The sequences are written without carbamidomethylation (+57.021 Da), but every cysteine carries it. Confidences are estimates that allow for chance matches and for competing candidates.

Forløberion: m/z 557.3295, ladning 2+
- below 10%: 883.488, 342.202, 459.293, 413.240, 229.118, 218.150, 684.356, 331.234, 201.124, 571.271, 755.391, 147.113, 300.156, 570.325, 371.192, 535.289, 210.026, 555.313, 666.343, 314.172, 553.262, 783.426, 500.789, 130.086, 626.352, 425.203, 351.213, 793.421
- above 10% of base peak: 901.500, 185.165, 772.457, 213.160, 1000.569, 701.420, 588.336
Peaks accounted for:
- 147.113: y1 +K
- 218.150: y2 +A
- 331.234: y3 +L
- 459.293: y4 +Q
- 588.336: y5 +E
- 701.420: y6 +L
- 351.213: y6^2
- 772.457: y7 +A
- 901.500: y8 +E
- 1000.569: y9 +V
- 500.789: y9^2
- 213.160: b2 +IV
- 342.202: b3 +E
- 413.240: b4 +A
- 783.426: b7 +LEQ
- 130.086: y1-17
- 201.124: y2-17
- 570.325: y5-18
- 883.488: y8-18
- 185.165: a2
- 229.118: int. VE
- 300.156: int. VEA
- 314.172: int. EAL
- 371.192: int. LEQ
Interpretation: IVEALEQLAK (99%)
Calculated monoisotopic mass: 1112.6441 Da | Precursor error: +0.3 ppm | Cleavages seen: 9 of 9 | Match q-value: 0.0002 | Observed mass: 1112.644 Da

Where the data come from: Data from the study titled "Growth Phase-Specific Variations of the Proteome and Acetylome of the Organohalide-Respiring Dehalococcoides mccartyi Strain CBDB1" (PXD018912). Species of origin: Dehalococcoides mccartyi CBDB1. Proteolytic enzyme: trypsin.